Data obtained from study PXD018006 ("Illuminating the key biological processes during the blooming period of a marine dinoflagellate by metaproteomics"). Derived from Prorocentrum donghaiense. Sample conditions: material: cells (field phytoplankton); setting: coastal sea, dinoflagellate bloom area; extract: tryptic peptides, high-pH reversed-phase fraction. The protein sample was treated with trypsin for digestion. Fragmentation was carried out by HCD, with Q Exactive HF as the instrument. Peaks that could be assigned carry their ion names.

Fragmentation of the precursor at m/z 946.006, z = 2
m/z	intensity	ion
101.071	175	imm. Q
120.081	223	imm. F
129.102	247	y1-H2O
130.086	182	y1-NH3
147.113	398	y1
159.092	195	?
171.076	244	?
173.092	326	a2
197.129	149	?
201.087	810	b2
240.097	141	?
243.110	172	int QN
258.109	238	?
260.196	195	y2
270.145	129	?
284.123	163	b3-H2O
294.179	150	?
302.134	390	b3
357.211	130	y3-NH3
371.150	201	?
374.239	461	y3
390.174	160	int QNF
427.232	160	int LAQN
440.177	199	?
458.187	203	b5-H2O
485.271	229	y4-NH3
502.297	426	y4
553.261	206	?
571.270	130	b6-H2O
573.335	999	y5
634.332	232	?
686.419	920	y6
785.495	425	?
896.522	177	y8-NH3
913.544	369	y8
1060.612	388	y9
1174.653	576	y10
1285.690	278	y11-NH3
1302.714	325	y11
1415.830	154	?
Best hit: AETSSLQNFQVLAQNLK [90%]
Modified residues: none
Chemical formula: C82H135N23O28
Share of listed intensity explained: 78%
Bond coverage: 12 of 16
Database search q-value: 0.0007
Precursor neutral mass: 1889.997 Da